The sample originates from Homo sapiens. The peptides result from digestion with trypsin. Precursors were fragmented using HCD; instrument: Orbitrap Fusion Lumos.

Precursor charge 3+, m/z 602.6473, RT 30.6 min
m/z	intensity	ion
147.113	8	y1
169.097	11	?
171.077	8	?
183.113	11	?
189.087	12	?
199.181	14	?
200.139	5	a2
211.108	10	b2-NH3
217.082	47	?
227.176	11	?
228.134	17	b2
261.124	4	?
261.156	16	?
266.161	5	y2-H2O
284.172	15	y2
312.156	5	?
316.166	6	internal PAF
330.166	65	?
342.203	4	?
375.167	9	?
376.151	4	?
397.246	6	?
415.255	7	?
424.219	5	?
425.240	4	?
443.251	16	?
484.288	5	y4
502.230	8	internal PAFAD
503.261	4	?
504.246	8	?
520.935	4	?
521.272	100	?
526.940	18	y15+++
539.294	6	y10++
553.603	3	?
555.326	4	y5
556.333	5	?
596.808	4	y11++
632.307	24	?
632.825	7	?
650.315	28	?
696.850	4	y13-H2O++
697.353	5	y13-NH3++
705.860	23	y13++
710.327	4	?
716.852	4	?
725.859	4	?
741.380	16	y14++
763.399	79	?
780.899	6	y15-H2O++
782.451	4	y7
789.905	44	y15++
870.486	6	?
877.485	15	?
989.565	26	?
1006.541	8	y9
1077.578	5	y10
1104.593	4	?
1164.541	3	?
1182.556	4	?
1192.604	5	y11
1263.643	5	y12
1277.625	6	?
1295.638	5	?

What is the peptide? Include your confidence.
INPAFADAHSNLASIHK, probability 0.99